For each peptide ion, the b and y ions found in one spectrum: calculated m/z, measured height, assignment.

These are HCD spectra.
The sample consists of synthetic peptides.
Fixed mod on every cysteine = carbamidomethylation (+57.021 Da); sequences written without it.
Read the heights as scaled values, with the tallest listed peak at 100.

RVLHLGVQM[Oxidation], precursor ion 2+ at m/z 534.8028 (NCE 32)
    166.053 = 47 <y_1>
    253.664 = 18 <b_4^2>
    256.177 = 5 <b_2>
    294.112 = 36 <y_2>
    310.206 = 15 <b_5^2>
    338.716 = 100 <b_6^2>
    369.261 = 23 <b_3>
    388.250 = 41 <b_7^2>
    393.180 = 5 <y_3>
    450.202 = 7 <y_4>
    452.280 = 56 <b_8^2>
    506.320 = 77 <b_4>
    563.286 = 9 <y_5>
    619.404 = 46 <b_5>
    676.425 = 41 <b_6>
    700.345 = 7 <y_6>
    775.494 = 70 <b_7>
    813.429 = 2 <y_7>
    903.552 = 24 <b_8>

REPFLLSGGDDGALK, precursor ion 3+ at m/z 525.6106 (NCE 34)
    147.113 = 5 <y_1>
    260.197 = 8 <y_2>
    286.151 = 6 <b_2>
    322.182 = 1 <b_5^2>
    331.234 = 2 <y_3>
    378.724 = 1 <b_6^2>
    383.204 = 6 <b_3>
    388.255 = 15 <y_4>
    410.196 = 2 <y_9^2>
    422.240 = 1 <b_7^2>
    503.282 = 13 <y_5>
    530.272 = 62 <b_4>
    618.309 = 5 <y_6>
    643.356 = 100 <b_5>
    675.331 = 15 <y_7>
    732.352 = 33 <y_8>
    756.440 = 19 <b_6>
    819.384 = 51 <y_9>
    932.468 = 8 <y_10>

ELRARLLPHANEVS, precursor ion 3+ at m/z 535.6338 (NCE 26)
    106.050 = 10 <y_1>
    205.118 = 8 <y_2>
    543.830 = 15 <b_9^2>
    579.349 = 10 <b_10^2>
    636.370 = 10 <b_11^2>
    700.891 = 100 <b_12^2>
    750.426 = 25 <b_13^2>

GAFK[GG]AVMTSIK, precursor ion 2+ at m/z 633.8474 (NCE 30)
    129.066 = 3 <b_2>
    147.113 = 15 <y_1>
    260.197 = 6 <y_2>
    276.134 = 5 <b_3>
    347.229 = 13 <y_3>
    448.277 = 17 <y_4>
    496.284 = 26 <y_8^2>
    518.272 = 17 <b_4>
    569.818 = 78 <y_9^2>
    579.317 = 32 <y_5>
    589.309 = 9 <b_5>
    605.337 = 16 <y_10^2>
    678.385 = 35 <y_6>
    688.378 = 9 <b_6>
    749.423 = 100 <y_7>
    819.418 = 4 <b_7>
    920.466 = 2 <b_8>
    991.560 = 26 <y_8>
    1007.498 = 3 <b_9>
    1120.582 = 1 <b_10>
    1138.629 = 6 <y_9>

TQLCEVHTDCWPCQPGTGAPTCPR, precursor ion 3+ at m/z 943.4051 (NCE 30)
    230.114 = 14 <b_2>
    272.172 = 4 <y_2>
    315.655 = 3 <y_5^2>
    343.198 = 5 <b_3>
    507.245 = 10 <y_10^2>
    630.303 = 28 <y_5>
    699.816 = 9 <y_13^2>
    701.340 = 5 <y_6>
    731.339 = 2 <b_6>
    758.361 = 19 <y_7>
    764.321 = 1 <b_12^2>
    859.409 = 7 <y_8>
    868.398 = 6 <b_7>
    916.431 = 13 <y_9>
    969.446 = 5 <b_8>
    1013.483 = 100 <y_10>
    1084.473 = 4 <b_9>
    1141.542 = 8 <y_11>
    1244.503 = 11 <b_10>
    1301.573 = 5 <y_12>
    1398.625 = 11 <y_13>
    1430.583 = 14 <b_11>

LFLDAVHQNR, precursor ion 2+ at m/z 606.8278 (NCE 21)
    175.119 = 7 <y_1>
    261.160 = 51 <b_2>
    289.162 = 11 <y_2>
    362.696 = 7 <y_6^2>
    374.244 = 11 <b_3>
    417.220 = 26 <y_3>
    420.210 = 17 <y_7^2>
    476.752 = 100 <y_8^2>
    489.271 = 19 <b_4>
    550.286 = 46 <y_9^2>
    554.279 = 67 <y_4>
    560.308 = 14 <b_5>
    653.348 = 28 <y_5>
    659.376 = 20 <b_6>
    724.385 = 30 <y_6>
    796.435 = 17 <b_7>
    839.412 = 44 <y_7>
    924.494 = 7 <b_8>
    952.496 = 48 <y_8>
    1038.537 = 5 <b_9>
    1099.564 = 2 <y_9>

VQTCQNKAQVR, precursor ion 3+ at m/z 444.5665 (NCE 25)
    175.119 = 2 <y_1>
    228.134 = 12 <b_2>
    274.187 = 1 <y_2>
    358.214 = 1 <y_6^2>
    402.246 = 3 <y_3>
    422.243 = 2 <y_7^2>
    473.283 = 7 <y_4>
    502.259 = 10 <y_8^2>
    552.783 = 100 <y_9^2>
    601.378 = 2 <y_5>
    616.812 = 25 <y_10^2>
    715.421 = 3 <y_6>
    843.480 = 2 <y_7>

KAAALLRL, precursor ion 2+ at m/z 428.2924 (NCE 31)
    132.102 = 1 <y_1>
    200.139 = 5 <b_2>
    271.176 = 6 <b_3>
    288.203 = 2 <y_2>
    362.745 = 1 <b_7^2>
    401.287 = 7 <y_3>
    455.298 = 1 <b_5>
    514.371 = 11 <y_4>
    568.382 = 1 <b_6>
    585.408 = 21 <y_5>
    656.445 = 79 <y_6>
    727.482 = 100 <y_7>

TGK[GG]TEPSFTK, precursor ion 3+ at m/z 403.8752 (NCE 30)
    147.113 = 15 <y_1>
    159.076 = 13 <b_2>
    248.160 = 29 <y_2>
    251.635 = 2 <b_4^2>
    290.160 = 45 <y_5^2>
    316.156 = 2 <b_5^2>
    395.229 = 23 <y_3>
    401.214 = 14 <b_3>
    405.206 = 2 <y_7^2>
    482.261 = 41 <y_4>
    502.262 = 7 <b_4>
    526.275 = 2 <y_8^2>
    579.314 = 100 <y_5>
    631.305 = 9 <b_5>
    708.356 = 4 <y_6>
    809.404 = 11 <y_7>

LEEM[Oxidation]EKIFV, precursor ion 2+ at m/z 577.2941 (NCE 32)
    118.086 = 42 <y_1>
    243.134 = 98 <b_2>
    265.155 = 100 <y_2>
    372.177 = 17 <b_3>
    378.239 = 3 <y_3>
    388.678 = 5 <b_6^2>
    445.220 = 5 <b_7^2>
    456.231 = 4 <y_7^2>
    506.334 = 18 <y_4>
    518.755 = 2 <b_8^2>
    519.212 = 16 <b_4>
    635.376 = 20 <y_5>
    648.255 = 26 <b_5>
    776.349 = 76 <b_6>
    782.412 = 18 <y_6>
    889.434 = 76 <b_7>
    911.454 = 43 <y_7>
    1036.502 = 15 <b_8>
    1040.497 = 13 <y_8>